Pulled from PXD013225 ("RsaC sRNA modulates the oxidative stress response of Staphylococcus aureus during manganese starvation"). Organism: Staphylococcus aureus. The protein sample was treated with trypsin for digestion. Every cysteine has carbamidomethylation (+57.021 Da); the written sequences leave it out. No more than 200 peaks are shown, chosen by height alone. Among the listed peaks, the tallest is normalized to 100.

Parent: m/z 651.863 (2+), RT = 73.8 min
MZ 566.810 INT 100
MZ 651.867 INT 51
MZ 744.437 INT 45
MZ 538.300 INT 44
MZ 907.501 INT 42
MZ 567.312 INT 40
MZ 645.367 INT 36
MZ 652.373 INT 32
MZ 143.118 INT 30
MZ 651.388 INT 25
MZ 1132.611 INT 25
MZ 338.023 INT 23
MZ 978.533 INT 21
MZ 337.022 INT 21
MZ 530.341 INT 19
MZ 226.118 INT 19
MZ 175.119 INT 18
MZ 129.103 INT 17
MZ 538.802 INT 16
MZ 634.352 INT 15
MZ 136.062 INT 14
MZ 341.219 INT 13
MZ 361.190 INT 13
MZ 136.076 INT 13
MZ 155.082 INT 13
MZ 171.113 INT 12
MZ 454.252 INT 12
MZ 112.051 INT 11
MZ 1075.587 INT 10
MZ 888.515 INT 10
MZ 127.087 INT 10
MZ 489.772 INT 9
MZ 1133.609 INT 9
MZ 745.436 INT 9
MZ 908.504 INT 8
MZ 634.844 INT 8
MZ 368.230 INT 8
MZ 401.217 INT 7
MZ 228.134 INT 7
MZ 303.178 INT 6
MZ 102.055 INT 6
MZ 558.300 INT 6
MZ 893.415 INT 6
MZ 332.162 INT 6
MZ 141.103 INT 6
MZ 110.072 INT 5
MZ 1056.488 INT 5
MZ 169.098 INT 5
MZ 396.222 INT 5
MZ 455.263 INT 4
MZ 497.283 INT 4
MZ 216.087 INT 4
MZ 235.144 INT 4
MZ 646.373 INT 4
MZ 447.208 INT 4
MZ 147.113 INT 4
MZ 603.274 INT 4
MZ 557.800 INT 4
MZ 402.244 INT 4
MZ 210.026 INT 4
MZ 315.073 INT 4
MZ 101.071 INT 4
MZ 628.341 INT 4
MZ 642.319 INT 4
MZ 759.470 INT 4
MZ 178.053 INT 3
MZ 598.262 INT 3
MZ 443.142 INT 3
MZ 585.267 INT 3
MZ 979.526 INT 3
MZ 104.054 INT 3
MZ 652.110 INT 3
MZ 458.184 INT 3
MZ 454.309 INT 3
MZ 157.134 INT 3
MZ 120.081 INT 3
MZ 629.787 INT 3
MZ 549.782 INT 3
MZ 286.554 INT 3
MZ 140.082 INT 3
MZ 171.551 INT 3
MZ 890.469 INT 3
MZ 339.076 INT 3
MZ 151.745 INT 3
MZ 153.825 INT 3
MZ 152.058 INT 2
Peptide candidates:
#1 GIGPAYVDKVQR | 99%
Mods: none
Theoretical neutral mass: 1301.7092 Da
Source protein: Adenylosuccinate synthetase (purA, P65884)
Residues: 131-142
Measured neutral mass: 1301.711 Da
Fragment matches: 101.07 [imm Q] | 127.09 [int GP-CO] | 136.08 [imm Y] | 141.10 [int PA-CO] | 143.12 [a2] | 155.08 [int GP] | 169.10 [int PA] | 171.11 [b2] | 175.12 [y1] | 226.12 [int GPA] | 228.13 [b3] | 303.18 [y2] | 332.16 [int PAY] | 368.23 [a5] | 396.22 [b5] | 402.24 [y3] | 454.25 [y7 2+] | 489.77 [y8 2+] | 530.34 [y4] | 538.30 [y9 2+] | 538.80 [y9 2+ iso1] | 557.80 [y10-H2O 2+] | 558.30 [y10-NH3 2+] | 566.81 [y10 2+] | 567.31 [y10 2+ iso1] | 628.34 [y5-NH3] | 645.37 [y5] | 646.37 [y5 iso1] | 744.44 [y6] | 745.44 [y6 iso1] | 890.47 [y7-NH3] | 907.50 [y7] | 908.50 [y7 iso1] | 978.53 [y8] | 1075.59 [y9] | 1132.61 [y10] | 1133.61 [y10 iso1]